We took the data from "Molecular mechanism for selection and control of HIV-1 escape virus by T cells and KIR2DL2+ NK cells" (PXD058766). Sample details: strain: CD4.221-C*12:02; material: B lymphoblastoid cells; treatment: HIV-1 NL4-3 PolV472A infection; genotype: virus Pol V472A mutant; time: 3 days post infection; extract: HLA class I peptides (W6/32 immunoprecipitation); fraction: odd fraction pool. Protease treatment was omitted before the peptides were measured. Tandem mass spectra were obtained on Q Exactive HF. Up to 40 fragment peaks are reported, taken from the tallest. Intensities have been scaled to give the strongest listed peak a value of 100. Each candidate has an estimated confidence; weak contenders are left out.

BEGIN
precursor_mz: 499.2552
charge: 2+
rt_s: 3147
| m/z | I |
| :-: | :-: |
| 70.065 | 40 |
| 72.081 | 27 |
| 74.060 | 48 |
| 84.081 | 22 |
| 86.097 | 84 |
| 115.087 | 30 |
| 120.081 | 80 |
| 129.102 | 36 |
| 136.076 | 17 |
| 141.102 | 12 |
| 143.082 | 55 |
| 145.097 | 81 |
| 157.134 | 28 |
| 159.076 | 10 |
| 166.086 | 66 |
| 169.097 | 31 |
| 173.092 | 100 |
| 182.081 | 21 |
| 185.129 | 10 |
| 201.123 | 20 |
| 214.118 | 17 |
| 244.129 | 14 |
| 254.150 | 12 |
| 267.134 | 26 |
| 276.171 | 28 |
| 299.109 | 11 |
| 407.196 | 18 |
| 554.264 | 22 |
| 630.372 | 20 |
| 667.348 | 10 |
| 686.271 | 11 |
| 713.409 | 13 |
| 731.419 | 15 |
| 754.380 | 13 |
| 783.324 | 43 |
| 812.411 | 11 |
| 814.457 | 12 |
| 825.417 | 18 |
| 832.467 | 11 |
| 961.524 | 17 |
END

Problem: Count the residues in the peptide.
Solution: Residue count: 9.

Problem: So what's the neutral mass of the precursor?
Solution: 996.496 Da = 2 × (m/z − 1.00728).

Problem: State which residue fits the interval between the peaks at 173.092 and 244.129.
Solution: It works out to 71.037, which fits alanine (A) (residue mass 71.037).

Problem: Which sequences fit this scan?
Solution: TAASLFKEM
P(correct): 99%

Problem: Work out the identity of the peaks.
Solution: {"173.092": "b2", "86.097": "imm. L/I", "145.097": "a2", "120.081": "imm. F", "143.082": "int AA", "74.060": "a1", "115.087": "int AA-CO", "276.171": "int FK", "84.081": "imm. K-NH3", "554.264": "y4", "201.123": "int SL", "407.196": "y3", "825.417": "y7", "244.129": "b3", "754.380": "y6", "667.348": "y5", "159.076": "int AS"}

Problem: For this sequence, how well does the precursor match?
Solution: The deviation from the calculated m/z of 499.2548 is +0.8 ppm.